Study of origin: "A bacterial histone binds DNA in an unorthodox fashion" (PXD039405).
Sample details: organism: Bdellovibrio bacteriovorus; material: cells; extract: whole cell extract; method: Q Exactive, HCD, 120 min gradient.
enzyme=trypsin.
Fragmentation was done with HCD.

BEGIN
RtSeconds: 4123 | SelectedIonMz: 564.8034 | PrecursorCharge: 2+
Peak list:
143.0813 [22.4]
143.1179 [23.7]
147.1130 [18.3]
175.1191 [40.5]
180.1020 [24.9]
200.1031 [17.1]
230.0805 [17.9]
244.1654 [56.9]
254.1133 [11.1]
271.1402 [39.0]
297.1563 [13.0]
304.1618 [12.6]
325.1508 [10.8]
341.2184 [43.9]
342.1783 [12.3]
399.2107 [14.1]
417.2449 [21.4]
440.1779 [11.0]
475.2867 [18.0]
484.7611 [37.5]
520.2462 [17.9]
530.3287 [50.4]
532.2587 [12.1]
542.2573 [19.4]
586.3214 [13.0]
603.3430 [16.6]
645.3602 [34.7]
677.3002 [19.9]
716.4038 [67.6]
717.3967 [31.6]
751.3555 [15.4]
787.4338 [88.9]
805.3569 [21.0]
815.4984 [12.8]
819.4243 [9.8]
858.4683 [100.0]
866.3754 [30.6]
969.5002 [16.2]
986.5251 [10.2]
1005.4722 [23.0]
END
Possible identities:
1) AAQAAADLIER, 99%
Molecular formula: C47H81N15O17; Calculated monoisotopic mass: 1127.5935 Da; Mass error: -1.1 ppm; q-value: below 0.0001; Protein match: Putative soluble lytic transglycosylase (mltE, Q6MNV6); Species: Bdellovibrio bacteriovorus; Residues whose order the peaks leave open: none
Peak annotations: 143.0813 b2, 175.1191 y1, 200.1031 int. AQ, 254.1133 b3-NH3, 271.1402 b3, 304.1618 y2, 325.1508 b4-NH3, 342.1783 b4, 417.2449 y3, 484.7611 y9-H2O^2, 530.3287 y4, 645.3602 y5, 716.4038 y6, 787.4338 y7, 858.4683 y8, 969.5002 y9-NH3, 986.5251 y9